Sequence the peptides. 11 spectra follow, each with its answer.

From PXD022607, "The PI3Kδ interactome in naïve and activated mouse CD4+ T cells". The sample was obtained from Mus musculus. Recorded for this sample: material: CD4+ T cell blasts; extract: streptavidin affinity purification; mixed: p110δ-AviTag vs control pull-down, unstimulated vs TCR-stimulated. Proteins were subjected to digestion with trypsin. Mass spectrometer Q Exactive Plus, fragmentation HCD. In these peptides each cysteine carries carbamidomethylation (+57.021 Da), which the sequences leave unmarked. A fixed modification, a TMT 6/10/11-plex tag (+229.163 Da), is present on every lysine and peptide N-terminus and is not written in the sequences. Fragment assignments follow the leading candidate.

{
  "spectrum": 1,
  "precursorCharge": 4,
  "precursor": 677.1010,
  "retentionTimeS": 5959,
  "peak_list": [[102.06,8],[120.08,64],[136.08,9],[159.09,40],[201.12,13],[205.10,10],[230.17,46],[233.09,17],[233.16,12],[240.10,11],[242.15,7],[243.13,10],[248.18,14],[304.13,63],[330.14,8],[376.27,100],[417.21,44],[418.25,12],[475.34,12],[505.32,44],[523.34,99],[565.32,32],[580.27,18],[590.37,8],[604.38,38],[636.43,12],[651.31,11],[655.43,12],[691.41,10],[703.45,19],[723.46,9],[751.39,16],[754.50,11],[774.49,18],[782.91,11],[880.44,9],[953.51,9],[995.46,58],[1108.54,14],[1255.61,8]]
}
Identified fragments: 376.27 [y_1 +K]; 523.34 [y_2 +F]; 636.43 [y_3 +I]; 723.46 [y_4 +S]; 418.25 [b_2 +ST]; 565.32 [b_3 +F]; 751.39 [b_4 +W]; 880.44 [b_5 +E]; 995.46 [b_6 +D]; 1108.54 [b_7 +I]; 1255.61 [b_8 +F]; 201.12 [internal SI]; 242.15 [internal IQ]; 102.06 [Imm-E]; 120.08 [Imm-F]; 159.09 [Imm-W]; 230.17 [intact tag]
Proposed sequence: STFWEDIFIQQENDSIFK
How sure: 99%
Precursor mass error: -1.5 ppm
Explained intensity: 57%
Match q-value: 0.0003
Protein match: Transcriptional regulator Kaiso (Zbtb33, Q8BN78)
Taxon: Mus musculus

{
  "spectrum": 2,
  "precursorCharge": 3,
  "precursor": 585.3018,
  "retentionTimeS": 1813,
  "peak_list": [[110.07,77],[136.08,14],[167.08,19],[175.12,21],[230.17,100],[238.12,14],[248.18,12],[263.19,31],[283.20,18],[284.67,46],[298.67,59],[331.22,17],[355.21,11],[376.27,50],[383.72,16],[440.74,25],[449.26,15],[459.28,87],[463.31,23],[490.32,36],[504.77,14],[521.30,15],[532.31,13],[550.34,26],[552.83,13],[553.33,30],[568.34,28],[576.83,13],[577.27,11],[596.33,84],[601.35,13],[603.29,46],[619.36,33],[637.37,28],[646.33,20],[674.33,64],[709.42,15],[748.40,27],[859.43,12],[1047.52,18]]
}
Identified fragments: 376.27 [y_1 +K]; 463.31 [y_2 +S]; 550.34 [y_3 +S]; 637.37 [y_4 +S]; 603.29 [b_4]; 674.33 [b_5 +A]; 619.36 [y_4-H2O]; 646.33 [a_5]; 230.17 [intact tag]
Proposed sequence: SDGNAPSASTSSSK
How sure: 90%
Precursor mass error: -3.4 ppm
Explained intensity: 32%
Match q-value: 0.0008
Protein match: RNA-binding protein 15 (Rbm15, Q0VBL3)
Taxon: Mus musculus

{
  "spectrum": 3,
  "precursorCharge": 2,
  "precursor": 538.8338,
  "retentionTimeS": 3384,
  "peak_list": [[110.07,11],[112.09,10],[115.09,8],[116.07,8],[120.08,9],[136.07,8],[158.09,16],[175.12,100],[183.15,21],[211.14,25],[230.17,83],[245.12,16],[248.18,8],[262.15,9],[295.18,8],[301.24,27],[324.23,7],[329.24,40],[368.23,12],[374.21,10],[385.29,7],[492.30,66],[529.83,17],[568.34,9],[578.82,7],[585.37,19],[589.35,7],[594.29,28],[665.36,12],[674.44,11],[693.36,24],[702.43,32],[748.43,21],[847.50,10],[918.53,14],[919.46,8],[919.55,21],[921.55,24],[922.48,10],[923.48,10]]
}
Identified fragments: 175.12 [y_1 +R]; 262.15 [y_2 +S]; 585.37 [y_5 +PLI]; 748.43 [y_6 +Y]; 329.24 [b_1 +V]; 492.30 [b_2 +Y]; 589.35 [b_3 +P]; 702.43 [b_4 +L]; 158.09 [y_1-NH3]; 245.12 [y_2-NH3]; 568.34 [y_5-NH3]; 301.24 [a_1]; 674.44 [a_4]; 529.83 [p-H2O(2+)]; 183.15 [internal PL-CO]; 211.14 [internal PL]; 324.23 [internal PLI]; 374.21 [internal YPL]; 112.09 [Imm-R-NH3]; 136.07 [Imm-Y]; 230.17 [intact tag]
Proposed sequence: VYPLISR
How sure: 99%
Precursor mass error: -5.8 ppm
Explained intensity: 70%
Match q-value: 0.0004

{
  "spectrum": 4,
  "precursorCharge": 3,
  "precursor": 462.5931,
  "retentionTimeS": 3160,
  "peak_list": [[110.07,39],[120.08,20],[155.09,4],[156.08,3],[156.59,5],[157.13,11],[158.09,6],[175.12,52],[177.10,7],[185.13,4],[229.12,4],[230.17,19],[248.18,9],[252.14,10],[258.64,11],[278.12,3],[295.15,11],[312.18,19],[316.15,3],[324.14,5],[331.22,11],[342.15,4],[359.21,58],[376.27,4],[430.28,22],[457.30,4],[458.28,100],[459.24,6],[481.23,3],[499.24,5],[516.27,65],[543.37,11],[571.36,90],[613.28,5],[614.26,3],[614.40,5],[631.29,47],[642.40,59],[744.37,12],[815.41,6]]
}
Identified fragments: 175.12 [y_1 +R]; 312.18 [y_2 +H]; 156.59 [y_2(2+)]; 459.24 [y_3 +F]; 516.27 [y_4 +G]; 258.64 [y_4(2+)]; 631.29 [y_5 +D]; 316.15 [y_5(2+)]; 744.37 [y_6 +L]; 815.41 [y_7 +A]; 359.21 [b_1 +E]; 458.28 [b_2 +V]; 571.36 [b_3 +L]; 642.40 [b_4 +A]; 158.09 [y_1-NH3]; 295.15 [y_2-NH3]; 499.24 [y_4-NH3]; 613.28 [y_5-H2O]; 614.26 [y_5-NH3]; 331.22 [a_1]; 430.28 [a_2]; 543.37 [a_3]; 614.40 [a_4]; 157.13 [internal LA-CO]; 185.13 [internal LA]; 229.12 [internal LD]; 342.15 [internal GFH]; 110.07 [Imm-H]; 120.08 [Imm-F]; 230.17 [intact tag]
Proposed sequence: EVLALDGFHR
How sure: 99%
Precursor mass error: -6.6 ppm
Explained intensity: 93%
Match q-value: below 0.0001
Protein match: Protein unc-13 homolog D (Unc13d, B2RUP2)
Taxon: Mus musculus

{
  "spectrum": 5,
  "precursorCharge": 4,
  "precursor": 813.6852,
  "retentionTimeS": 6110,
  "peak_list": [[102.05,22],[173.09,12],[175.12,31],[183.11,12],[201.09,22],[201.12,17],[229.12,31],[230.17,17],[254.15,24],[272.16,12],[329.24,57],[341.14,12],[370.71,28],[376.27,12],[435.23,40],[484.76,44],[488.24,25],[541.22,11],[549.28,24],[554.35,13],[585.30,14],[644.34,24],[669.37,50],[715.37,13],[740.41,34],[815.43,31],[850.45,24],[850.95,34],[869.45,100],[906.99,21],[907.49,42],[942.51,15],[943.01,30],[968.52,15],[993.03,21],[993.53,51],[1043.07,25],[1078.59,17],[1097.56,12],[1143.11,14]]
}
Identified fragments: 175.12 [y_1 +R]; 488.24 [y_4 +PSE]; 644.34 [y_5 +R]; 850.45 [y_16(2+)]; 906.99 [y_17(2+) +L]; 942.51 [y_18(2+) +A]; 993.03 [y_19(2+) +T]; 329.24 [b_1 +V]; 554.35 [b_4 +PGA]; 669.37 [b_5 +D]; 740.41 [b_6 +A]; 869.45 [b_7 +E]; 968.52 [b_8 +V]; 1097.56 [b_9 +E]; 173.09 [internal TA]; 183.11 [internal VT-H2O]; 201.09 [internal AE]; 201.12 [internal VT]; 229.12 [internal EV]; 254.15 [internal AVT-H2O]; 272.16 [internal AVT]; 341.14 [internal PGAD]; 541.22 [internal PGADAE]; 102.05 [Imm-E]; 230.17 [intact tag]; 850.95 [y_16(2+)+i]; 907.49 [y_17(2+)+i]; 943.01 [y_18(2+)+i]
Proposed sequence: VPGADAEVEAVTALASLSVGILAEDRPSER
How sure: 90%
Precursor mass error: -4.0 ppm
Explained intensity: 70%
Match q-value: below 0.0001

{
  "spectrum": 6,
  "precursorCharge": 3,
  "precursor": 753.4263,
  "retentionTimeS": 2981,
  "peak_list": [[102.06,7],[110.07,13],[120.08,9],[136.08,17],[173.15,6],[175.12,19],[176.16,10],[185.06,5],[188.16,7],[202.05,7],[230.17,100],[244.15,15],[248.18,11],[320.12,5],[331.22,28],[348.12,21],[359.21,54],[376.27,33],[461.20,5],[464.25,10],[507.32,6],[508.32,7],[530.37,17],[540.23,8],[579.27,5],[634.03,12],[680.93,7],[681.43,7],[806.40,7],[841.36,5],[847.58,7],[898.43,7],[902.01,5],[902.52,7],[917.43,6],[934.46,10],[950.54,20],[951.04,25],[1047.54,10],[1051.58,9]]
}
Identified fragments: 376.27 [y_1 +K]; 847.58 [y_3 +NK]; 530.37 [y_5(2+) +LV]; 680.93 [y_8(2+) +VSD]; 902.01 [y_12(2+)]; 950.54 [y_13(2+) +P]; 634.03 [y_13(3+)]; 359.21 [b_1 +E]; 898.43 [b_6]; 331.22 [a_1]; 540.23 [internal PPTED]; 102.06 [Imm-E]; 230.17 [intact tag]; 681.43 [y_8(2+)+i]; 902.52 [y_12(2+)+i]; 951.04 [y_13(2+)+i]
Proposed sequence: EPPTEDVSDLVNKK
How sure: 90%
Precursor mass error: -9.0 ppm
Explained intensity: 60%
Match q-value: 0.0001

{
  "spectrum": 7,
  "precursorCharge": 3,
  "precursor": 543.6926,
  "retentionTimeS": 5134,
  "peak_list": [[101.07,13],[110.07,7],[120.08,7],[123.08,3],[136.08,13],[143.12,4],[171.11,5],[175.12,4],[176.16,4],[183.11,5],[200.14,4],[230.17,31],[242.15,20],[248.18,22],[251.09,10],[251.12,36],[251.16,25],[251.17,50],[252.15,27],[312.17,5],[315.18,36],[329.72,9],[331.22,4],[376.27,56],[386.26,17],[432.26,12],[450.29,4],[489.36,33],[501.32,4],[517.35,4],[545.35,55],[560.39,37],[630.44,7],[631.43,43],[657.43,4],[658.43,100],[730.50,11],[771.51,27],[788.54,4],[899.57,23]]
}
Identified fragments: 376.27 [y_1 +K]; 489.36 [y_2 +L]; 560.39 [y_3 +A]; 631.43 [y_4 +A]; 730.50 [y_5 +V]; 331.22 [b_1 +T]; 432.26 [b_2 +T]; 545.35 [b_3 +I]; 658.43 [b_4 +L]; 771.51 [b_5 +L]; 899.57 [b_6 +Q]; 517.35 [a_3]; 630.44 [a_4]; 143.12 [internal VA-CO]; 171.11 [internal VA]; 242.15 [internal LQ]; 101.07 [Imm-Q]; 230.17 [intact tag]
Proposed sequence: TTILLQVAALK
How sure: 99%
Precursor mass error: -5.1 ppm
Explained intensity: 62%
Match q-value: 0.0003
Protein match: Dedicator of cytokinesis protein 2 (Dock2, Q8C3J5)
Taxon: Mus musculus

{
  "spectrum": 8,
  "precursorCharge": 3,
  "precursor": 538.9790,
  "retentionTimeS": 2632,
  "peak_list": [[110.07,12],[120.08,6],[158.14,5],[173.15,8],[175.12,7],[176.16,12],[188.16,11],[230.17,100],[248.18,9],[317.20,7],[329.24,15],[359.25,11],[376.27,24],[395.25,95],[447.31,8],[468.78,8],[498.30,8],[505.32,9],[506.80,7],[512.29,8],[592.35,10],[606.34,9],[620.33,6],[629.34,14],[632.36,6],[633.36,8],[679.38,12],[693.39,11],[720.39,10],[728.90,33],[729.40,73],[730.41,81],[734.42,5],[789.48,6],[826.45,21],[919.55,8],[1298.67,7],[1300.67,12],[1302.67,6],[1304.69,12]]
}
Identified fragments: 376.27 [y_1 +K]; 505.32 [y_2 +E]; 592.35 [y_3 +S]; 679.38 [y_4 +S]; 826.45 [y_5 +F]; 317.20 [b_1 +S]; 789.48 [b_3 +KD]; 395.25 [b_3(2+)]; 468.78 [b_4(2+) +F]; 512.29 [b_5(2+) +S]; 620.33 [b_7(2+) +SE]; 120.08 [Imm-F]; 230.17 [intact tag]
Proposed sequence: SKDFSSEK
How sure: 99%
Precursor mass error: -5.0 ppm
Explained intensity: 43%
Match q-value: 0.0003
Protein match: Monocarboxylate transporter 1 (Slc16a1, P53986)
Taxon: Mus musculus

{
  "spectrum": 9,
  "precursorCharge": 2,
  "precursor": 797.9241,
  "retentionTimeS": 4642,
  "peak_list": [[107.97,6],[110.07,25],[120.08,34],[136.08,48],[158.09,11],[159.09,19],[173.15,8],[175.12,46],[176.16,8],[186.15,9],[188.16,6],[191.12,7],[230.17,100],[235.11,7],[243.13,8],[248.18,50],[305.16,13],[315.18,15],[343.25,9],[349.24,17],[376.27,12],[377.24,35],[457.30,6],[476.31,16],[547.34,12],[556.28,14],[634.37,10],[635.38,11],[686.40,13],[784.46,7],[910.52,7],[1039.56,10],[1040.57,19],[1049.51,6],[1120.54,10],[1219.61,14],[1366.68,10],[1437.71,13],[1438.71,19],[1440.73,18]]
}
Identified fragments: 175.12 [y_1 +R]; 556.28 [y_4 +YAF]; 377.24 [b_1 +F]; 476.31 [b_2 +V]; 547.34 [b_3 +A]; 634.37 [b_4 +S]; 910.52 [b_6 +YL]; 1039.56 [b_7 +E]; 158.09 [y_1-NH3]; 305.16 [y_2-NH3]; 349.24 [a_1]; 120.08 [Imm-F]; 136.08 [Imm-Y]; 230.17 [intact tag]
Proposed sequence: FVASYLEYAFR
How sure: 99%
Precursor mass error: -3.6 ppm
Explained intensity: 53%
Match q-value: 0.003
Protein match: Target of EGR1 protein 1 (Toe1, Q9D2E2)
Taxon: Mus musculus

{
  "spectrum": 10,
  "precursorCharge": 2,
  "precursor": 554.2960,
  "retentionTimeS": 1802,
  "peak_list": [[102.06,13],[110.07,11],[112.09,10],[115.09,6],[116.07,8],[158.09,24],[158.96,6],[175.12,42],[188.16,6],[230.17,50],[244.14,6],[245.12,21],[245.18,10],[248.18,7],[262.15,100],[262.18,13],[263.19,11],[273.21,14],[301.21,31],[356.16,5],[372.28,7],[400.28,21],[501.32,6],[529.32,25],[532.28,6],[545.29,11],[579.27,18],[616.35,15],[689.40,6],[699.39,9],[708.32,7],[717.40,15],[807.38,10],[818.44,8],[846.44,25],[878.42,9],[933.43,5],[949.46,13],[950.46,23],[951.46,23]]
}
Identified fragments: 175.12 [y_1 +R]; 262.15 [y_2 +S]; 579.27 [y_5 +STE]; 708.32 [y_6 +E]; 807.38 [y_7 +V]; 301.21 [b_1 +A]; 400.28 [b_2 +V]; 529.32 [b_3 +E]; 616.35 [b_4 +S]; 717.40 [b_5 +T]; 846.44 [b_6 +E]; 158.09 [y_1-NH3]; 244.14 [y_2-H2O]; 245.12 [y_2-NH3]; 699.39 [b_5-H2O]; 273.21 [a_1]; 372.28 [a_2]; 501.32 [a_3]; 689.40 [a_5]; 818.44 [a_6]; 545.29 [p-H2O(2+)]; 102.06 [Imm-E]; 112.09 [Imm-R-NH3]; 230.17 [intact tag]
Proposed sequence: AVESTESR
How sure: 99%
Precursor mass error: +0.4 ppm
Explained intensity: 75%
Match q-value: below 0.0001
Protein match: Double-stranded RNA-specific adenosine deaminase (Adar, Q99MU3)
Taxon: Mus musculus

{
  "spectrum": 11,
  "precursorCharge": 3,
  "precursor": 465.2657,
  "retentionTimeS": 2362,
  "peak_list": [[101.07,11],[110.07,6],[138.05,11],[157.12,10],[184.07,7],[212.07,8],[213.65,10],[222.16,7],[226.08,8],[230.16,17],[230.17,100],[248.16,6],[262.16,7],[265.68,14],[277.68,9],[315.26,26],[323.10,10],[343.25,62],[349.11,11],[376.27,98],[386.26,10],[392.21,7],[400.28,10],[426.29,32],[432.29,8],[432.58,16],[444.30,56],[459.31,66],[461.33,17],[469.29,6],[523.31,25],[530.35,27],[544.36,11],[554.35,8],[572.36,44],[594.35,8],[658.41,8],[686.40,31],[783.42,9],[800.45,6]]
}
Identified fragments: 376.27 [y_1 +K]; 523.31 [y_2 +M(ox)]; 262.16 [y_2(2+)]; 594.35 [y_3 +A]; 343.25 [b_1 +I]; 444.30 [b_2 +T]; 572.36 [b_3 +Q]; 686.40 [b_4 +N]; 800.45 [b_5 +N]; 459.31 [y_2-CH4SO]; 230.16 [y_2-CH4SO(2+)]; 530.35 [y_3-CH4SO]; 426.29 [b_2-H2O]; 554.35 [b_3-H2O]; 783.42 [b_5-NH3]; 315.26 [a_1]; 544.36 [a_3]; 658.41 [a_4]; 101.07 [Imm-Q]; 230.17 [intact tag]
Proposed sequence: ITQNNAM(ox)K
How sure: 99%
Precursor mass error: -3.4 ppm
Explained intensity: 77%
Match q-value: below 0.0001
Protein match: U1 small nuclear ribonucleoprotein A (Snrpa, Q62189)
Taxon: Mus musculus